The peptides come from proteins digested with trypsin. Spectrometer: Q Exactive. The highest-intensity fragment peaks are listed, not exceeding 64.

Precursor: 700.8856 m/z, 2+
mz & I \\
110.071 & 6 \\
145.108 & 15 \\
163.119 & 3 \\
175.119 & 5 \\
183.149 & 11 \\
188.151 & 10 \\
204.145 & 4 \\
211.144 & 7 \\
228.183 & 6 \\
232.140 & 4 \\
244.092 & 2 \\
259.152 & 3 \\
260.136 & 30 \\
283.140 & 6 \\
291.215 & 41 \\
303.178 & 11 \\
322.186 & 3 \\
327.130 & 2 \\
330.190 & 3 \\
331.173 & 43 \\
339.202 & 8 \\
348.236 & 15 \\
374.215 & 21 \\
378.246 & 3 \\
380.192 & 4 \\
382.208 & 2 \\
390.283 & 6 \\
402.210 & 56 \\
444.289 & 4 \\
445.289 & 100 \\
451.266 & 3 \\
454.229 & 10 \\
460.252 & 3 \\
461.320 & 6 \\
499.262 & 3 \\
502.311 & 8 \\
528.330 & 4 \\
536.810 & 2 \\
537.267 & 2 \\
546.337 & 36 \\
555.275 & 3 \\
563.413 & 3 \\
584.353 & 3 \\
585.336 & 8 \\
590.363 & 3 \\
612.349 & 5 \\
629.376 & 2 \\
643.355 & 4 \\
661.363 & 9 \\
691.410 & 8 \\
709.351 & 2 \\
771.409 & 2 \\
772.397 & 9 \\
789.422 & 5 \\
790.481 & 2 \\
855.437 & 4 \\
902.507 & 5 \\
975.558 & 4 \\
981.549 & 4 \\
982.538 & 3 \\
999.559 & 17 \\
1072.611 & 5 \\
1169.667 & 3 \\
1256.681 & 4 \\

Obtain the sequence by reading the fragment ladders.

Neutral precursor mass: 1399.757 Da, from m/z 700.8856 at charge 2+.

We read the y series from the C-terminus, starting from water plus a proton (19.018):
y1 291.215: +272.197 = K(+144.10)
y2 348.236: +57.021 = G
y3 445.289: +97.053 = P
y4 546.337: +101.048 = T
y5 661.363: +115.026 = D
y6 789.422: +128.059 = Q
y7 902.507: +113.085 = L/I
y8 999.559: +97.052 = P
Going from the last y ion to the whole peptide (MH+): 401.20 = a gap that fits A + W, or C(+57.02) + P, or E + Q, after taking off the terminal +144.10 (order open)

Here is the b series, read from the N-terminus and starting from a proton (1.007):
b1 260.136: +259.129 = D with the terminal +144.10
b2 331.173: +71.037 = A
b3 402.210: +71.037 = A
b4 499.262: +97.052 = P
b5 612.349: +113.087 = L/I
b7 855.437: +243.088 = a gap that fits D + Q, or E + N, or G + W (order open)

Answer: the peptide is (+144.10)-DAAPLQDTPGK(+144.10), with calculated mass 1399.755 Da. These steps cannot tell L from I.

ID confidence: 99%
Annotated peaks:
y1: 291.215
y2: 348.236
y3: 445.289
y4: 546.337
y5: 661.363
y6: 789.422
y7: 902.507
y8: 999.559
b1: 260.136
b2: 331.173
b3: 402.210
b4: 499.262
b5: 612.349
b7: 855.437
y4-H2O: 528.330
y5-H2O: 643.355
y6-H2O: 771.409
y6-NH3: 772.397
y8-H2O: 981.549
y8-NH3: 982.538
a1: 232.140
a2: 303.178
a3: 374.215
a5: 584.353
int PL-CO: 183.149
int PL: 211.144
int QD: 244.092
int PLQ: 339.202
int PLQD: 454.229
int PLQDT: 555.275
cleaved tag: 145.108